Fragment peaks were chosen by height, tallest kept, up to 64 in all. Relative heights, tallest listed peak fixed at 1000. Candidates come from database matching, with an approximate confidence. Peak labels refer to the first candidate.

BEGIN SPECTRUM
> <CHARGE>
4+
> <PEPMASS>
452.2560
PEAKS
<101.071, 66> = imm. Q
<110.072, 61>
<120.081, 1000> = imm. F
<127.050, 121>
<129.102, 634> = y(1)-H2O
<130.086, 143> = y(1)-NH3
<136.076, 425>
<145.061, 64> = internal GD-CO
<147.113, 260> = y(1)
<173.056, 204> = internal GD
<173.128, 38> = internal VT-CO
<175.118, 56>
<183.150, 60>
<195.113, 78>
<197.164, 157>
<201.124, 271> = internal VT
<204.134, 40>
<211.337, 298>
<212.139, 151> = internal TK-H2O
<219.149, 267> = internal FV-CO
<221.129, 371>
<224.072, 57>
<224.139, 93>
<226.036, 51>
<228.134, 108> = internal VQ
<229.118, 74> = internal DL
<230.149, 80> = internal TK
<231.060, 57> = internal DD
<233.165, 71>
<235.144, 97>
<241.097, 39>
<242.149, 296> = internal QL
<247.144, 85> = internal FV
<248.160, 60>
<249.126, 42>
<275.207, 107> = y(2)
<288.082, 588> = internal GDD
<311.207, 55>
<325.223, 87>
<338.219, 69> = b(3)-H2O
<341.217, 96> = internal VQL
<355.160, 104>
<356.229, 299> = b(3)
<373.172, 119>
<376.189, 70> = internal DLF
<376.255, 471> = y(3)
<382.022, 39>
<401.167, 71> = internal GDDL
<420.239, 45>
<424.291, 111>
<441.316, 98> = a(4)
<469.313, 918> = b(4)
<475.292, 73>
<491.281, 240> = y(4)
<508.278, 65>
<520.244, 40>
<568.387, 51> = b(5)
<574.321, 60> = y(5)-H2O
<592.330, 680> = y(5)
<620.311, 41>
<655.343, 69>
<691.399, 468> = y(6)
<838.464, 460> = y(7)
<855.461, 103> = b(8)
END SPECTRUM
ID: KVQLVGDDLFVTN[Deamidated]TKK
Certainty: 0.99
Next best: none close
Mods: deamidation on N13
Chemical formula: C81H136N20O26
Calculated mass: 1804.9935 Da
Precursor mass error: +0.8 ppm
Matched intensity: 74%
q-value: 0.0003
From protein: Enolase (eno, P37869)
Residues: 308-323
Order not fixed by the main ion series: K1-Q3, G6-D8

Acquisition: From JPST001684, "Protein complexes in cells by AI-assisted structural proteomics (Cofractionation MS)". This one is from Bacillus subtilis subsp. subtilis str. 168. Conditions of this sample: strain: 168. Digest: trypsin. Instrument = Q Exactive.